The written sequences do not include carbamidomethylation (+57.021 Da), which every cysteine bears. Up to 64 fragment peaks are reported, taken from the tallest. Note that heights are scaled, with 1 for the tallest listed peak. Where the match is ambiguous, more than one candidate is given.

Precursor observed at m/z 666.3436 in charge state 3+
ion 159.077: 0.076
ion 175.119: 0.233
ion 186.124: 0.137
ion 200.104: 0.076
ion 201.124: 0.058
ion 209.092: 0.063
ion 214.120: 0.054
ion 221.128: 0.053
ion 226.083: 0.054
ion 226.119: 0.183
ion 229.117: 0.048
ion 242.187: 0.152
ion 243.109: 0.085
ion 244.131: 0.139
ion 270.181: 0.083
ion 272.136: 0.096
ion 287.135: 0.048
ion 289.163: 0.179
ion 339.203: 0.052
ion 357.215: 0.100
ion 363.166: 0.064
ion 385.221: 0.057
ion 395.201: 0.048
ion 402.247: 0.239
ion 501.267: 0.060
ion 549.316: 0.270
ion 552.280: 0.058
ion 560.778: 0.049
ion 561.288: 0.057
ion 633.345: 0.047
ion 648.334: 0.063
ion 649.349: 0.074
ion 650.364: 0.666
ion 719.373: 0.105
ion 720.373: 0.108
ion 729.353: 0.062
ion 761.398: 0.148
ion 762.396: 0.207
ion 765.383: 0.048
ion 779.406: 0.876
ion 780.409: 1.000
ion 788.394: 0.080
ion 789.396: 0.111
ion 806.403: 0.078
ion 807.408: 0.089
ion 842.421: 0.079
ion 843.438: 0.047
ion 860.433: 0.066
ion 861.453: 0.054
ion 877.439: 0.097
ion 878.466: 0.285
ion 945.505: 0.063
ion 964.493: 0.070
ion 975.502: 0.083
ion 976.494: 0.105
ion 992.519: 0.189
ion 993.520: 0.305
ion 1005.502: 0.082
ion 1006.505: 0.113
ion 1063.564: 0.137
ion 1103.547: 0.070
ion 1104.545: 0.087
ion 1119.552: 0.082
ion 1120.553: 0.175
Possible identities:
  DKIGSFASAQNVETFLNR	0.99
Precursor error: +3.8 ppm | Intensity explained: 58% | Cleavages seen: 15 of 17 | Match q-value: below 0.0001 | Measured neutral mass: 1996.009 Da
Interpreted peaks:
  175.119 y1
  289.163 y2
  402.247 y3
  549.316 y4
  650.364 y5
  779.406 y6
  992.519 y8
  244.131 b2
  357.215 b3
  501.267 b5
  648.334 b6
  719.373 b7
  806.403 b8
  877.439 b9
  1005.502 b10
  1119.552 b11
  272.136 y2-NH3
  385.221 y3-NH3
  761.398 y6-H2O
  861.453 y7-NH3
  1103.547 y9-NH3
  552.280 y9-NH3²⁺
  226.119 b2-H2O
  339.203 b3-H2O
  788.394 b8-H2O
  159.077 internal-AS
  186.124 internal-NV-CO
  200.104 internal-AQ
  201.124 internal-VE-CO
  214.120 internal-NV
  229.117 internal-VE
  242.187 internal-KI
  243.109 internal-QN
  287.135 internal-SAQ
  363.166 internal-GSFA
  1104.545 y9-NH3+i

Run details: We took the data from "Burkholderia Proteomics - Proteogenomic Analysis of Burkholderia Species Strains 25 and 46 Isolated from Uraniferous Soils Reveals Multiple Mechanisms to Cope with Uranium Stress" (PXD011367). organism=Burkholderia sp. H5.7(2011). Sample conditions: strain: SRS-46; genome: SAMN08567954; material: cells; treatment: untreated (no uranium); dose: 0 µM uranium; time: 1 day; medium: 4 M medium with 0.04% yeast extract. Peptides were produced with trypsin as the protease. Instrument = Q Exactive.